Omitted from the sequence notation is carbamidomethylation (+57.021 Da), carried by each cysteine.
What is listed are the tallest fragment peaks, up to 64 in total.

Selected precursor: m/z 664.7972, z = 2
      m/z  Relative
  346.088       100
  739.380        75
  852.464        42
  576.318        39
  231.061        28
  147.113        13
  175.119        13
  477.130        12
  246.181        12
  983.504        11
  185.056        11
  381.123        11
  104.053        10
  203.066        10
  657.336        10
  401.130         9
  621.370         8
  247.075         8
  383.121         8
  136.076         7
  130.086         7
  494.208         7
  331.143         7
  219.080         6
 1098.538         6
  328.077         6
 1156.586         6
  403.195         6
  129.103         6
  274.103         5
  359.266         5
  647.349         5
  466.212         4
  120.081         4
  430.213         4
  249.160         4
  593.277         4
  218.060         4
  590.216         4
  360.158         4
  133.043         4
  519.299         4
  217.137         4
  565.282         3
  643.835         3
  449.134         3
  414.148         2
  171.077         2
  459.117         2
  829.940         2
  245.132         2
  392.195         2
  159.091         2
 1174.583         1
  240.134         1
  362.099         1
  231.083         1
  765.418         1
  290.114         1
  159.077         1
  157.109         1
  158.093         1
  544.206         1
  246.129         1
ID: DDDMLYGCIVK, 99%
Modifications: only the fixed ones; Mass error: +0.8 ppm; Intensity explained: 79%; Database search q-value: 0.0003; Protein match: UspA domain-containing protein (NEMVEDRAFT_v1g242155, A7S1B4); Protein's organism: Nematostella vectensis
Fragment assignments:
  104.053 Imm-M
  129.103 y_1-H2O
  130.086 y_1-NH3
  133.043 Imm-C(cam)
  136.076 Imm-Y
  147.113 y_1
  203.066 a_2
  217.137 internal ML-CO
  218.060 internal GC
  219.080 internal DM-CO
  231.061 b_2
  245.132 internal ML
  246.181 y_2
  247.075 internal DM
  328.077 b_3-H2O
  331.143 internal GCI
  346.088 b_3
  359.266 y_3
  360.158 internal DML
  362.099 internal DDM
  381.123 internal YGC
  430.213 internal GCIV
  449.134 a_4
  459.117 b_4-H2O
  477.130 b_4
  494.208 internal LYGC
  519.299 y_4
  576.318 y_5
  590.216 b_5
  739.380 y_6
  852.464 y_7
  983.504 y_8
  1098.538 y_9

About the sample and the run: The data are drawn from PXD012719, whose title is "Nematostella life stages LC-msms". Sample species: Nematostella vectensis. Proteolytic enzyme: trypsin. Instrument = Q Exactive. The software merged each recognised isotope cluster into one peak at charge 1.